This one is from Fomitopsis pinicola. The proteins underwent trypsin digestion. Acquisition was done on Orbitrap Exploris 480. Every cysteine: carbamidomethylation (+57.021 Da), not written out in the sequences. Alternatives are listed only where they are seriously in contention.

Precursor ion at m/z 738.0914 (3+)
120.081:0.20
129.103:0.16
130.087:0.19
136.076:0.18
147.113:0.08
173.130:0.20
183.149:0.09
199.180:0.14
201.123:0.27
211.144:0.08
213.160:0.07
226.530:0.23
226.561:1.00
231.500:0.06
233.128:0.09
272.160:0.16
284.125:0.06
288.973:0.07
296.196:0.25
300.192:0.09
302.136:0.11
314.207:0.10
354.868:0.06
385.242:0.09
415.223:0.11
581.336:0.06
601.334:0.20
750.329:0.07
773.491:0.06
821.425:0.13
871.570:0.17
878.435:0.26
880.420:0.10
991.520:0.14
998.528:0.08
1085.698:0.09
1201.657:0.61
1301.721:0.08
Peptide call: ISLAIDSVLVPLLGPGGKYDGK
Probability: 90%
Other possibilities: none
Mods: none; Molecular formula: C102H170N24O30; Error: +0.4 ppm; Backbone bonds with an ion: 8 of 21; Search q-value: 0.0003; Observed mass: 2211.252 Da
Peak annotations:
120.081:0.20 [n/a]
129.103:0.16 [y1-H2O]
130.087:0.19 [y1-NH3]
136.076:0.18 [imm. Y]
147.113:0.08 [y1]
173.130:0.20 [a2]
183.149:0.09 [internal PL-CO]
199.180:0.14 [n/a]
201.123:0.27 [b2]
211.144:0.08 [internal PL]
213.160:0.07 [internal VL]
226.530:0.23 [n/a]
226.561:1.00 [n/a]
231.500:0.06 [n/a]
233.128:0.09 [n/a]
272.160:0.16 [internal SLA]
284.125:0.06 [n/a]
288.973:0.07 [n/a]
296.196:0.25 [b3-H2O]
300.192:0.09 [internal SVL]
302.136:0.11 [y3-NH3]
314.207:0.10 [b3]
354.868:0.06 [n/a]
385.242:0.09 [b4]
415.223:0.11 [n/a]
581.336:0.06 [n/a]
601.334:0.20 [y12²⁺]
750.329:0.07 [n/a]
773.491:0.06 [n/a]
821.425:0.13 [y8]
871.570:0.17 [n/a]
878.435:0.26 [y9]
880.420:0.10 [n/a]
991.520:0.14 [y10]
998.528:0.08 [n/a]
1085.698:0.09 [n/a]
1201.657:0.61 [y12]
1301.721:0.08 [n/a]